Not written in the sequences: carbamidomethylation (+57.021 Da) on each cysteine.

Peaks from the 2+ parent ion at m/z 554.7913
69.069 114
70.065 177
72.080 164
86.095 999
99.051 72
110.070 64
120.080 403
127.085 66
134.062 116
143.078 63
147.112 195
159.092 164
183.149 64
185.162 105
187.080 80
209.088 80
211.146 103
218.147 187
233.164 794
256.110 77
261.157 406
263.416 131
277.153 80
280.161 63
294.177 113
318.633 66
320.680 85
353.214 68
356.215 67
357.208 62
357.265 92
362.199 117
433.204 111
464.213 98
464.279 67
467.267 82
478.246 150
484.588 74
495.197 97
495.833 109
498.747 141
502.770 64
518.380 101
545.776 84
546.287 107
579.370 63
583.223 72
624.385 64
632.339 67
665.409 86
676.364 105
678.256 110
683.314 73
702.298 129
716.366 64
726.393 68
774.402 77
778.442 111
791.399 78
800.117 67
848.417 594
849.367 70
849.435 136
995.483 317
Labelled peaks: 147.112 is y1 +K, 218.147 is y2 +A, 464.213 is y4 +DM, 676.364 is y6 +LV, 791.399 is y7 +D, 848.417 is y8 +G, 995.483 is y9 +F, 261.157 is b2 +LF, 433.204 is b4 +GD, 546.287 is b5 +L, 233.164 is a2, 545.776 is prec-H2O^2, 72.080 is V immonium, 86.095 is L/I immonium, 120.080 is F immonium
Proposed peptides:
- LFGDLVDMAK (almost certain, 99%)
Monoisotopic mass: 1107.5634 Da | Precursor mass error: +4.2 ppm | Share of listed intensity explained: 51% | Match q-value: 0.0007 | Precursor neutral mass: 1107.568 Da | Order not shown by the fragments: D7-M8

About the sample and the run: Taxonomy: Morus alba. Sample conditions: material: suspension culture cells; extract: total protein, phenol extraction, tryptic digest. Proteolysis: trypsin. Mass spectrometer: 6550 iFunnel Q-TOF LC/MS. Fragmentation method: CID.